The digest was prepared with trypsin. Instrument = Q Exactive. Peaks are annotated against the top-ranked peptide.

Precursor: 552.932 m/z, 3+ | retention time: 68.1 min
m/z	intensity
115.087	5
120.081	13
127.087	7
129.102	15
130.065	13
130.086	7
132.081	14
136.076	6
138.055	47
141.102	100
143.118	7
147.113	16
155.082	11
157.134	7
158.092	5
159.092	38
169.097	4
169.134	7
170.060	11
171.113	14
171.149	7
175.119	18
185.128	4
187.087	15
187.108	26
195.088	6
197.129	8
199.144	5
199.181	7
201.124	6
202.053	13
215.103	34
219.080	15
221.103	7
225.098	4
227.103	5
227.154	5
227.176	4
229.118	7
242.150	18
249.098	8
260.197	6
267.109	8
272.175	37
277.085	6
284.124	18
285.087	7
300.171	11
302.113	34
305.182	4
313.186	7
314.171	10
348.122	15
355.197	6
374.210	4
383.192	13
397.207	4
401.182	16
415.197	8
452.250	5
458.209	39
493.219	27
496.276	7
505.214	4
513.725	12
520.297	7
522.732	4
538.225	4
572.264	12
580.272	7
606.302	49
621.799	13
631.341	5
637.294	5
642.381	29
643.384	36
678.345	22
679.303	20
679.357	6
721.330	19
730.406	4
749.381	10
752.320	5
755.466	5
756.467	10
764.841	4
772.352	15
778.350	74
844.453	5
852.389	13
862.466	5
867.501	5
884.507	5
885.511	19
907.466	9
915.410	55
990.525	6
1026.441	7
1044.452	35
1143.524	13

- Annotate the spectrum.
  175.119,y1
493.219,y4
606.302,y5
721.330,y6
778.350,y7
915.410,y8
458.209,y8++
1044.452,y9
522.732,y9++
1143.524,y10
572.264,y10++
621.799,y11++
772.352,y13++
300.171,b2
415.197,b3
158.092,y1-NH3
1026.441,y9-H2O
513.725,y9-H2O++
272.175,a2
314.171,int. DVV
401.182,int. WDV
159.092,imm W

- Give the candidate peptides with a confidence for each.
  IWDVVEHGDIGC[Carbamidomethyl]TR
Confidence: secure
Looks chimeric with: AM[Oxidation]ELPADVIK (2+, m/z 551.79): y1 147.113, b2 219.080, y2 260.197, b3 348.122, y6 642.381, y7 755.466, y8 884.507